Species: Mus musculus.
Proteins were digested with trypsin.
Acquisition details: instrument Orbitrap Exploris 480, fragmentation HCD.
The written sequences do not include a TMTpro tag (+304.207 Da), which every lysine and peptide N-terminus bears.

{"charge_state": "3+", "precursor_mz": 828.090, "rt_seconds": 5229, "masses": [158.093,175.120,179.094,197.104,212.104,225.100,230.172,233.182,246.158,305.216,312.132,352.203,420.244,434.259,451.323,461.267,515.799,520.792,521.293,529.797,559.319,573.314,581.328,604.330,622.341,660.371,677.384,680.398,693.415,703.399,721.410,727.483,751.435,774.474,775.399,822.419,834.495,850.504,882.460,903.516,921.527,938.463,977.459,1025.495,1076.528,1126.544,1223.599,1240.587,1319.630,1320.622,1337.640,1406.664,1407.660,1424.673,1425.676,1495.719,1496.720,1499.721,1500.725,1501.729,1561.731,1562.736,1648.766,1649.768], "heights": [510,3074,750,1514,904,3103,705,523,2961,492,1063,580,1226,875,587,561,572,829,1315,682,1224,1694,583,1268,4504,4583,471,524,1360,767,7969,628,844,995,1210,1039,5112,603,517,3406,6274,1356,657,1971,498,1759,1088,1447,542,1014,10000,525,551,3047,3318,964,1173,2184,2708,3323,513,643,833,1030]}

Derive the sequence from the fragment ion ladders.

Neutral precursor mass: 2481.248 Da, from m/z 828.090 at charge 3+.

y ions: C-terminus first, starting mass water plus a proton (19.018):
y1 175.120: +156.102 = R
y2 246.158: +71.038 = A
y ion 559.319: +313.161 = an unresolved gap
y ion 660.371: +101.052 = T
y ion 775.399: +115.028 = D
y ion 938.463: +163.064 = Y
y ion 1025.495: +87.032 = S
y ion 1126.544: +101.049 = T
y ion 1240.587: +114.043 = N
y ion 1337.640: +97.053 = P
y ion 1424.673: +87.033 = S
y ion 1561.731: +137.058 = H
y ion 1648.766: +87.035 = S
MH+ exceeds the last y ion by 833.49, corresponding to an unresolved gap

b ions: N-terminus first, starting mass one proton (1.007):
b1 420.244: +419.237 = D with the terminal +304.21
b2 521.293: +101.049 = T
b3 622.341: +101.048 = T
b4 721.410: +99.069 = V
b5 834.495: +113.085 = L/I
b6 921.527: +87.032 = S

Sequence with mass gaps: DTTVLSHSPNTSYDT[313.161]AR. L is written for L/I.

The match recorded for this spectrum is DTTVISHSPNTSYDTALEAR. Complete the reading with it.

313.161 Da is ALE, whose residues add up to 313.164.
Whole peptide: calculated 2481.231 Da, measured 2481.248.

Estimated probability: 0.99
Assigned peaks:
m/z 175.120: y1
m/z 246.158: y2
m/z 559.319: y5
m/z 660.371: y6
m/z 775.399: y7
m/z 938.463: y8
m/z 1025.495: y9
m/z 1126.544: y10
m/z 1240.587: y11
m/z 1337.640: y12
m/z 1424.673: y13
m/z 1561.731: y14
m/z 1648.766: y15
m/z 420.244: b1
m/z 521.293: b2
m/z 622.341: b3
m/z 721.410: b4
m/z 834.495: b5
m/z 921.527: b6
m/z 529.797: b7(2+)
m/z 573.314: b8(2+)
m/z 158.093: y1-17
m/z 1319.630: y12-18
m/z 1320.622: y12-17
m/z 1406.664: y13-18
m/z 604.330: b3-18
m/z 703.399: b4-18
m/z 903.516: b6-18
m/z 520.792: b7-18(2+)
m/z 693.415: a4
m/z 822.419: precursor-17(3+)
m/z 197.104: int. SH-28
m/z 212.104: int. PN
m/z 225.100: int. SH
m/z 312.132: int. SHS
m/z 305.216: whole tag
m/z 1407.660: y13-18 13C
m/z 1425.676: y13 13C
m/z 1562.736: y14 13C
m/z 1649.768: y15 13C